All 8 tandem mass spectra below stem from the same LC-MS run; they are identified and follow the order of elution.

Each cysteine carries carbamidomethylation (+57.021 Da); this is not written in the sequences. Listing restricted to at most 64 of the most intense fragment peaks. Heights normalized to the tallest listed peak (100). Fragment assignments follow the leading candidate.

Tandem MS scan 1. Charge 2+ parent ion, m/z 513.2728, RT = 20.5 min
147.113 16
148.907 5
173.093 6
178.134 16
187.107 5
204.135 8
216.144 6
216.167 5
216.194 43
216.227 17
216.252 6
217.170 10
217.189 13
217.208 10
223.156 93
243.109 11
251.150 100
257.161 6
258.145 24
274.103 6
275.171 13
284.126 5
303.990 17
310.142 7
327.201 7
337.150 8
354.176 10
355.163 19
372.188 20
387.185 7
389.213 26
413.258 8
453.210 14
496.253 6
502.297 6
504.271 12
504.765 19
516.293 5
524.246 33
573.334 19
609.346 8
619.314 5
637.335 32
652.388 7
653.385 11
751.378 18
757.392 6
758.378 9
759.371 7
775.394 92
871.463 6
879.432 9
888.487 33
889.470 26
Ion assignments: 147.11: y1 +K; 275.17: y2 +Q; 389.21: y3 +N; 502.30: y4 +I; 573.33: y5 +A; 775.39: y7 +SD; 888.49: y8 +L; 251.15: b2 +HL; 453.21: b4 +SD; 524.25: b5 +A; 637.34: b6 +I; 751.38: b7 +N; 879.43: b8 +Q; 257.16: y2-H2O; 258.15: y2-NH3; 372.19: y3-NH3; 757.39: y7-H2O; 871.46: y8-NH3; 619.31: b6-H2O; 223.16: a2; 496.25: a5; 504.27: prec-H2O^2; 504.77: prec-NH3^2; 243.11: int. NQ; 274.10: int. SDA; 387.19: int. LSDA
Candidates, best first:
1) HLSDAINQK [99%]
Bond coverage: 7 of 8

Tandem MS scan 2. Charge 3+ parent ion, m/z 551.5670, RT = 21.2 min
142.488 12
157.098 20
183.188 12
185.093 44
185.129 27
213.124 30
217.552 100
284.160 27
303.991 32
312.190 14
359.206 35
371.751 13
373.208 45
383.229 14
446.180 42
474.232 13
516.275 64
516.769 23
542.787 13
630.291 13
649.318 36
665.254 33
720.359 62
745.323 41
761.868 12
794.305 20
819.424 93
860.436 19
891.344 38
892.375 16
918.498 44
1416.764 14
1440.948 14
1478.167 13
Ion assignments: 665.25: y5; 794.31: y6 +E; 891.34: y7 +P; 446.18: y7^2; 630.29: b5-H2O; 745.32: b6-NH3
Candidates, best first:
1) EKFDQNPEDCDQK [90%]
Bond coverage: 3 of 12

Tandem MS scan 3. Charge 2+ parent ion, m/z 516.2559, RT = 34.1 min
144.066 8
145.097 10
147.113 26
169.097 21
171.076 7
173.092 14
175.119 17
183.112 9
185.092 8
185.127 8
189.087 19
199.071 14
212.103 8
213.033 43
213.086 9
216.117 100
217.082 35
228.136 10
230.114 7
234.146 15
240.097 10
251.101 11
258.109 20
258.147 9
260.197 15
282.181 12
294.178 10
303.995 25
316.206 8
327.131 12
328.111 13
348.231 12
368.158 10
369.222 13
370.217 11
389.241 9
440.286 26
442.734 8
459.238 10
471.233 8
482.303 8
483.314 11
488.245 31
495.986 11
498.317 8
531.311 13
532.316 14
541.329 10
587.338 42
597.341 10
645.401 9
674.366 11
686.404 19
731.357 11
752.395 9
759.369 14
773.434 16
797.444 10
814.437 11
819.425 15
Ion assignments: 147.11: y1 +K; 440.29: y4 +PPV; 541.33: y5 +T; 819.43: y7 +DY; 213.09: b2 +DP; 328.11: b3 +D; 185.09: a2
Candidates, best first:
1) DPDYTPPVK [90%]
Bond coverage: 5 of 8

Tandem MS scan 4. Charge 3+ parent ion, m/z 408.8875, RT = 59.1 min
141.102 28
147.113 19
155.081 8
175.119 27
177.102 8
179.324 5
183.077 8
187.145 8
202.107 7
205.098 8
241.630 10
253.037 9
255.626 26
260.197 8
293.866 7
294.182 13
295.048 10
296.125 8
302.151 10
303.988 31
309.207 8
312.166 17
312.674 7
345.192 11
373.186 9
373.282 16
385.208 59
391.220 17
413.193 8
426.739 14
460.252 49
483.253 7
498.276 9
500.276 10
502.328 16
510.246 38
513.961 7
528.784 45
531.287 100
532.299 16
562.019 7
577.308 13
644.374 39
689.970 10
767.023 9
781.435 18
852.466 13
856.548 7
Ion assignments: 175.12: y1 +R; 460.25: y4 +GLD; 531.29: y5 +A; 644.37: y6 +L; 781.44: y7 +H; 391.22: y7^2; 852.47: y8 +A; 426.74: y8^2; 500.28: y9^2 +F; 528.78: y10^2 +G; 577.31: y11^2 +P; 385.21: y11^3; 373.19: b4; 141.10: a2; 345.19: a4; 155.08: int. PG; 177.10: int. GF-CO; 205.10: int. GF; 302.15: int. PGF; 413.19: int. GFAH; 510.25: int. PGFAH
Candidates, best first:
1) APGFAHLAGLDR [99%]
Bond coverage: 9 of 11

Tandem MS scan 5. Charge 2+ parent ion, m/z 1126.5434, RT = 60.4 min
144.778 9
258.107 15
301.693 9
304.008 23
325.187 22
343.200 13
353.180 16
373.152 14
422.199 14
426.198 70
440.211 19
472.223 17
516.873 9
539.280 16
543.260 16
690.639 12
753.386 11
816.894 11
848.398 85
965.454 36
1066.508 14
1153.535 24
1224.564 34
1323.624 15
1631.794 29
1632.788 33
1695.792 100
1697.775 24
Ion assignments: 753.39: y7; 965.45: y9 +PD; 1066.51: y10 +T; 1153.54: y11 +S; 1224.56: y12 +A; 1323.62: y13 +V; 1695.79: y17; 848.40: y17^2; 258.11: b3 +EAG; 1631.79: y17-CH4SO; 353.18: b4-H2O; 440.21: b5-H2O; 539.28: b6-H2O; 325.19: int. VPAG; 373.15: int. PAGM[Oxidation]; 472.22: int. PAGM[Oxidation]V; 543.26: int. PAGM[Oxidation]VA; 1632.79: y17-CH4SO 13C
Candidates, best first:
1) EAGISVPAGM[Oxidation]VASTPDEAYTAAK [90%]
Bond coverage: 8 of 22

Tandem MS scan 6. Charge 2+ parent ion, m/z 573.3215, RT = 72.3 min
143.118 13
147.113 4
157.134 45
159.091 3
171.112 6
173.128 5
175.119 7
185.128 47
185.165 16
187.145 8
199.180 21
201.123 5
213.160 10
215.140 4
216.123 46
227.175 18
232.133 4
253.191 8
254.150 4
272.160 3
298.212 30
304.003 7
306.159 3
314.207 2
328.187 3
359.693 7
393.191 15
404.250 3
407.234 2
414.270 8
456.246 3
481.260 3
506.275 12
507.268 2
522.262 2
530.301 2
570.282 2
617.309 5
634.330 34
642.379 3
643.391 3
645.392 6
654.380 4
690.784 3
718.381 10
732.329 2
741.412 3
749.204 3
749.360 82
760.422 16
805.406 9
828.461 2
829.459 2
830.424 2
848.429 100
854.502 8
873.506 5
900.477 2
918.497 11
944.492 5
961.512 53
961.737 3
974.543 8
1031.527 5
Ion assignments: 175.12: y1 +R; 306.16: y2 +M; 393.19: y3 +S; 506.28: y4 +L; 634.33: y5 +Q; 749.36: y6 +D; 848.43: y7 +V; 961.51: y8 +I; 481.26: y8^2; 185.13: b2 +AL; 298.21: b3 +I; 617.31: y5-NH3; 732.33: y6-NH3; 830.42: y7-H2O; 944.49: y8-NH3; 157.13: a2; 173.13: int. LS-CO; 185.17: int. IV-CO; 199.18: int. LI-CO; 201.12: int. LS; 213.16: int. IV; 227.18: int. LI; 328.19: int. IVD; 456.25: int. IVDQ
Candidates, best first:
1) ALIVDQLSMR [99%]
Bond coverage: 8 of 9

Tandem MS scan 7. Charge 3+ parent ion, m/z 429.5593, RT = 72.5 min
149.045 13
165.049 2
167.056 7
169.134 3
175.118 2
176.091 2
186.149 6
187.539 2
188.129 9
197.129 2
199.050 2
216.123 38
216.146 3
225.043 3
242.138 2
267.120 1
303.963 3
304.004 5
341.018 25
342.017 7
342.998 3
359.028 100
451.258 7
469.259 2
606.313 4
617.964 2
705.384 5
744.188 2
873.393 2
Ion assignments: 175.12: y1 +R; 469.26: y3 +FF; 606.31: y4 +H; 705.38: y5 +V; 451.26: y7^2 +PV
Candidates, best first:
1) GDVNPVVHFFR [90%]
Bond coverage: 5 of 10

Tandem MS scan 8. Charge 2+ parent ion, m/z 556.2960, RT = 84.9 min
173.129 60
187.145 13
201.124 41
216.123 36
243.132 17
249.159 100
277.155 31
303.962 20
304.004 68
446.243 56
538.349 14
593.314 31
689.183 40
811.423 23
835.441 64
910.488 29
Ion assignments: 446.24: y4; 593.31: y5 +F; 835.44: y7 +EI; 277.16: b2 +YI; 249.16: a2; 243.13: int. IE
Candidates, best first:
1) YIEIFPAMK [90%]
Bond coverage: 3 of 8

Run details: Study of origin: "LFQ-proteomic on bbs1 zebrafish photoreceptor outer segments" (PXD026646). The sample under study is from Danio rerio. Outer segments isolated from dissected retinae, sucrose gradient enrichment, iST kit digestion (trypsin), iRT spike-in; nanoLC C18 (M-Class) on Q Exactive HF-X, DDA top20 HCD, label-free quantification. Recorded for this sample: material: photoreceptor outer segments (retina); genotype: bbs1 knockout; time: adult, 5 months; extract: sucrose gradient enriched outer segments. Proteins were digested with trypsin. Tandem mass spectra were obtained by HCD.